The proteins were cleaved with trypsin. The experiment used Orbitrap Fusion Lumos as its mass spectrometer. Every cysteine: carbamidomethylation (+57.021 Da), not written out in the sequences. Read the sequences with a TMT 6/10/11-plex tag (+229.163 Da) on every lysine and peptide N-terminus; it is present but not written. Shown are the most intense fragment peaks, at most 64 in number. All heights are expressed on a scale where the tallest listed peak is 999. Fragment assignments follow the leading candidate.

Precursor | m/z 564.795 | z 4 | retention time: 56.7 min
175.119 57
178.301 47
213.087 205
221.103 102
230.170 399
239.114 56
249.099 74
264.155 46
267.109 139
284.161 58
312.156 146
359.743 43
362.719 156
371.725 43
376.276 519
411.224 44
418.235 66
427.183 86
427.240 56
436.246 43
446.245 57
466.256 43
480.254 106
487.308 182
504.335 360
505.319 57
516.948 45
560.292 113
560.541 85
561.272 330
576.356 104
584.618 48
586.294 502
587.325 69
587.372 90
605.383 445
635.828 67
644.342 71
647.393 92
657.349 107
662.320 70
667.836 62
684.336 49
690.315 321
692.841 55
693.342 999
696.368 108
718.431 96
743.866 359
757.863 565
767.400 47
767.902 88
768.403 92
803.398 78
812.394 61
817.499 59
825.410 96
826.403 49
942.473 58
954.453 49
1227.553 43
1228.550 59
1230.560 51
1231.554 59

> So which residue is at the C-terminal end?
Lysine, i.e. K.

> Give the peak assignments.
{"213.087": "internal PD", "221.103": "internal HT-H2O", "230.170": "whole tag", "239.114": "internal HT", "249.099": "internal EH-H2O", "267.109": "internal EH", "312.156": "internal PDV", "362.719": "y4-H2O++", "371.725": "y4++", "376.276": "y1", "427.183": "internal PDVD", "427.240": "y5-H2O++", "436.246": "y5++", "446.245": "b2", "480.254": "b6++", "487.308": "y2-NH3", "504.335": "y2", "560.292": "precursor-H2O++++", "560.541": "precursor-NH3++++", "561.272": "b3", "586.294": "b8++", "587.372": "y3-H2O", "605.383": "y3", "635.828": "b9++", "662.320": "a4", "684.336": "b10-H2O++", "690.315": "b4", "693.342": "b10++", "757.863": "b11++", "803.398": "b5", "942.473": "b6-NH3"}

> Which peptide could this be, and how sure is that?
SEDELRPDVDEHTQK, 99%

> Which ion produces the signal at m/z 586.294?
m/z 586.294, ion b8++, the first 8 residues (SEDELRPD), charge 2+.